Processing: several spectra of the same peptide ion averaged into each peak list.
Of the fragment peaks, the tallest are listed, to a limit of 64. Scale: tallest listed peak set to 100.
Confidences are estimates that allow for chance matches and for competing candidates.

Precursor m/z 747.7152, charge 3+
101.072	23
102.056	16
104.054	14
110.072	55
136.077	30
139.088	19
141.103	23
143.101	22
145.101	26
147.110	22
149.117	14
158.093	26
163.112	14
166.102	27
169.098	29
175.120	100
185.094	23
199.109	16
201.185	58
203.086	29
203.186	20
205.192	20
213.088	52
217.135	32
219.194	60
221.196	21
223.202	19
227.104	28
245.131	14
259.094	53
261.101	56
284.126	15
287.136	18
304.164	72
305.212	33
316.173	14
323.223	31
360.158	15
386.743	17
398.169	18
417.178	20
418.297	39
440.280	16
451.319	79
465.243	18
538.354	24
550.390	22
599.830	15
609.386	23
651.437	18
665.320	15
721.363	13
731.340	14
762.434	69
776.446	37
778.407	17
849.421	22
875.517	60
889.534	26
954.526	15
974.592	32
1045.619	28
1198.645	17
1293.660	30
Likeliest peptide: [+304.2054]-C[+57.0215]QQQVPEMYLDVLASR
Conf.: 90%
Mods: an iTRAQ 8-plex tag on the N-terminus and carbamidomethylation on C1 | Chemical formula: C89[13C]7H157N26[15N]O30S2 | Explained intensity: 18%
Interpreted peaks: imm(Q) 101.072, imm(E) 102.056, imm(M) 104.054, imm(Y) 136.077, y1-NH3 158.093, y1 175.120, y2-NH3 245.131, tag ion 305.212, b1 465.243, b3 721.363, b4 849.421, y11 1293.660

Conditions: Biological source: Escherichia coli. Method used for fragmentation: HCD.